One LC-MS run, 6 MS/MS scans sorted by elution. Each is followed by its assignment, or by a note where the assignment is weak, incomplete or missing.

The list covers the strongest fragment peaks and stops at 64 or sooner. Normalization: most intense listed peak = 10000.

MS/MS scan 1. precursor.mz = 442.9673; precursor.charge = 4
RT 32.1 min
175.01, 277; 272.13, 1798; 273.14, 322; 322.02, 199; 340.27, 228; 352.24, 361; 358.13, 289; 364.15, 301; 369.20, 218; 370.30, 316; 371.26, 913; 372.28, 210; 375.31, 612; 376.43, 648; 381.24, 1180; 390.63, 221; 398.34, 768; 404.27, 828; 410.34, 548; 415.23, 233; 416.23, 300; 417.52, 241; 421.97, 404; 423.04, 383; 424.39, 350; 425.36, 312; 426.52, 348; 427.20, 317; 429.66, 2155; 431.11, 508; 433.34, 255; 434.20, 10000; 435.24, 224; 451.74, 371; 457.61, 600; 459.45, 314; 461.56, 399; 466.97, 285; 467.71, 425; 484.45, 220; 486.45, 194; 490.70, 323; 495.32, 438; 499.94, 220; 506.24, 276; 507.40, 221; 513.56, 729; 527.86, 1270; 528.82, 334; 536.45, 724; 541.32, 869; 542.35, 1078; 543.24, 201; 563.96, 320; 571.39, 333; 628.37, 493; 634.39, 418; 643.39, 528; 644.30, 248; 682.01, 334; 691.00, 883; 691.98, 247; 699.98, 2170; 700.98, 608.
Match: ELQC[+57.0215]PVGVPC[+57.0215]QQTPR (favoured, 80%); anything else (outside chance, 20%)
Peak labels:
272.13  y_2+
371.26  b_3+
372.28  b_3+ 13C
628.37  b_5+
691.00  y_12-H2O++
699.98  y_12++

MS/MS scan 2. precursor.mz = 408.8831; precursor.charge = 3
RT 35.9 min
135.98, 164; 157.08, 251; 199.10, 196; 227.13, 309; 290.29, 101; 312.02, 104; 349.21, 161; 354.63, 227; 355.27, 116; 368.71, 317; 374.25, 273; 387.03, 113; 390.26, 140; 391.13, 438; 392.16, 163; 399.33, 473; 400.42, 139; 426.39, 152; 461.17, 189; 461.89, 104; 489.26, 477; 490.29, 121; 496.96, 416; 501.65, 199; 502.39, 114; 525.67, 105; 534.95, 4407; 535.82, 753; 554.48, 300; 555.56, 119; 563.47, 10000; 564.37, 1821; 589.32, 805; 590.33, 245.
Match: VGFRFEDGK[+42.0106]K (probable, 85%); VGFRFEDGKK[+42.0106] (outside chance, 10%)
Too few site-determining ions to place the modification firmly.
Theoretical neutral mass: 1223.6299 Da; Matched intensity: 69%; Residues the ladder does not order: F3-E6, G8-K10
Peak labels for the first candidate:
157.08  b_2+
368.71  b_6++
374.25  y_3+
489.26  y_4+
490.29  y_4+ 13C
534.95  y_8++
563.47  y_9++
589.32  b_5-H2O+

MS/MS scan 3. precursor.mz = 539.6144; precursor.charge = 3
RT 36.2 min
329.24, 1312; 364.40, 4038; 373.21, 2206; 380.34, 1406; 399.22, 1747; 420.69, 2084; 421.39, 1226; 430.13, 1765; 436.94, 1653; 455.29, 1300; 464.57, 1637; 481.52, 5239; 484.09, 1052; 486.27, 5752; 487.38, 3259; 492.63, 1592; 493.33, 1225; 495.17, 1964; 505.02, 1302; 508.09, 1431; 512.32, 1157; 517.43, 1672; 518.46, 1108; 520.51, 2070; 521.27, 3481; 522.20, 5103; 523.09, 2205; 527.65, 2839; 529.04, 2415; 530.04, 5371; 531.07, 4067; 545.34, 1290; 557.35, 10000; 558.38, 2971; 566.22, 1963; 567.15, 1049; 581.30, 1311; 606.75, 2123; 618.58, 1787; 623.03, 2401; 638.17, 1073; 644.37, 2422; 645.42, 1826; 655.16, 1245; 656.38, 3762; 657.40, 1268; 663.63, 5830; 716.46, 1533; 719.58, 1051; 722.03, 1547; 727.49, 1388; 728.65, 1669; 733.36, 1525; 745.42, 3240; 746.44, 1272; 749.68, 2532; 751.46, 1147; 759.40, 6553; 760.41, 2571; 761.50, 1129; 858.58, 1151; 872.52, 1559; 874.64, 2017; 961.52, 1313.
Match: SVLK[+42.0106]SVESTSPEPSK (uncertain, 60%); anything else (uncertain, 40%)
Peak labels:
373.21  y_7++
436.94  b_8++
481.52  y_9++
557.35  y_5+ or b_5+
644.37  y_6+
656.38  b_6+
657.40  b_6+ 13C
745.42  y_7+
746.44  y_7+ 13C
872.52  b_8+
961.52  y_9+

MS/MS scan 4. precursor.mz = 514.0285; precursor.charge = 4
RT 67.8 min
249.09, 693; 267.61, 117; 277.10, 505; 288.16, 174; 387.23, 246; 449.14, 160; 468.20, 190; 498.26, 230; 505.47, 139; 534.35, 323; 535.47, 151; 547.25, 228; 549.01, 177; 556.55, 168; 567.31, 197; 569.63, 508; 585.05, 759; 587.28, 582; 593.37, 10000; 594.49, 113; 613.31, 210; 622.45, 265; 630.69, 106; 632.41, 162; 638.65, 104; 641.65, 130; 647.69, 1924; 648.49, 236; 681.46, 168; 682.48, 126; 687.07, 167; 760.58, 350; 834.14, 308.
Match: LYATMEK[+42.0106]HKEVFFVIR (uncertain, 50%); LYATMEKHK[+42.0106]EVFFVIR (uncertain, 45%)
Too few site-determining ions to place the modification firmly.
Peak labels for the first candidate:
249.09  a_2+
277.10  b_2+
387.23  y_3+
534.35  y_4+
535.47  y_4+ 13C
593.37  y_14+++
647.69  y_15+++
760.58  b_12++
834.14  b_13++

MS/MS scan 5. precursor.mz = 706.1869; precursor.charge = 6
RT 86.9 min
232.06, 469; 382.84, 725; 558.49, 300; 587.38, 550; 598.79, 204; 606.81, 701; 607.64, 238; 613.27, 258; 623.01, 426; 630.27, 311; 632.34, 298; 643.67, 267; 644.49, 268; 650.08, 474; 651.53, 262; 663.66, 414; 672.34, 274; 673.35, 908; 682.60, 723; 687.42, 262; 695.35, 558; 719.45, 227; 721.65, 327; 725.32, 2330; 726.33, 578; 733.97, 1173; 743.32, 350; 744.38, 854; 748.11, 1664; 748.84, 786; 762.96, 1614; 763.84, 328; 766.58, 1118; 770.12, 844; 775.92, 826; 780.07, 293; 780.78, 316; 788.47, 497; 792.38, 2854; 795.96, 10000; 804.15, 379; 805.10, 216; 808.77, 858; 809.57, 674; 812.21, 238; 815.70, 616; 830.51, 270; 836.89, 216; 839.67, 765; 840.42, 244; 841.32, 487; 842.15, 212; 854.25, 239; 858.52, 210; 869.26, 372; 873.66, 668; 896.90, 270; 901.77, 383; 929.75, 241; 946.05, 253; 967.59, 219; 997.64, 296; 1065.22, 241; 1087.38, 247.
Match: C[+57.0215]VEQIIEKDEGPFYTHLGAGPNVAAIREIMEERFGQK (probable, 90%)
Theoretical neutral mass: 4231.0830 Da; Matched intensity: 13%; Residues the ladder does not order: C1-I5, E7-T15, L17-K37
Peak labels:
613.27  b_5-NH3+
630.27  b_5+
725.32  b_6-H2O+ or y_20+++
743.32  b_6+
762.96  y_21+++
808.77  y_22+++

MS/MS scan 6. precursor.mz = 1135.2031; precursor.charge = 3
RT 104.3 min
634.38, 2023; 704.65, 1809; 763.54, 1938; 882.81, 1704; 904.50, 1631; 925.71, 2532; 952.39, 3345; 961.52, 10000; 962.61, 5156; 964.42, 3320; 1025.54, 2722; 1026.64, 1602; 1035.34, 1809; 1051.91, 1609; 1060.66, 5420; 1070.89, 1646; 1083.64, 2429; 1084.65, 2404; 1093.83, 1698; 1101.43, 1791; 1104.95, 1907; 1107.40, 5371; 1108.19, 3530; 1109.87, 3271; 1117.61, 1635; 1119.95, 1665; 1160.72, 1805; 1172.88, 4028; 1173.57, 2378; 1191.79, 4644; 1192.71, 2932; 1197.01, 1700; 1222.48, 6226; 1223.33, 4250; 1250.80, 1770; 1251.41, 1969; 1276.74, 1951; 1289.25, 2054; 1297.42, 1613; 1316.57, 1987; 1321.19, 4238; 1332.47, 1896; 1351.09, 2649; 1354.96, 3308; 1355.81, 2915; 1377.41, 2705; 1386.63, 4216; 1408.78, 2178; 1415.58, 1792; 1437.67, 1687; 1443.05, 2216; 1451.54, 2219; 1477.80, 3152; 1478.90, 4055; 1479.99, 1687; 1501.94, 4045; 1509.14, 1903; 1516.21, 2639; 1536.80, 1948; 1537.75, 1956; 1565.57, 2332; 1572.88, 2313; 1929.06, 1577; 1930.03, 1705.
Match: GFKGIMEGEYDHLPEQAFYMVGSIEEAVEK (probable, 90%)
Theoretical neutral mass: 3402.5788 Da; Matched intensity: 51%; Residues the ladder does not order: G1-I5, G8-L13, P14-Q16, S23-I24, E26-K30
Peak labels:
634.38  b_6+
704.65  y_6+
763.54  b_7+
904.50  y_8+
952.39  b_17++
961.52  y_9+
962.61  y_9+ 13C
964.42  y_17++
1025.54  b_18++
1060.66  y_10+
1107.40  b_19++
1172.88  b_20++
1191.79  y_11+
1192.71  y_11+ 13C
1222.48  b_21++
1250.80  b_22++
1321.19  y_23++
1351.09  b_24++
1354.96  y_12+
1355.81  y_12+ 13C
1415.58  b_25++
1451.54  y_25++
1477.80  b_13+
1501.94  y_13+
1572.88  y_14+

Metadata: Protease used: trypsin. Run on LTQ Orbitrap Elite, fragmented with CID. Fragment masses are of low resolution, good to about 0.5 m/z.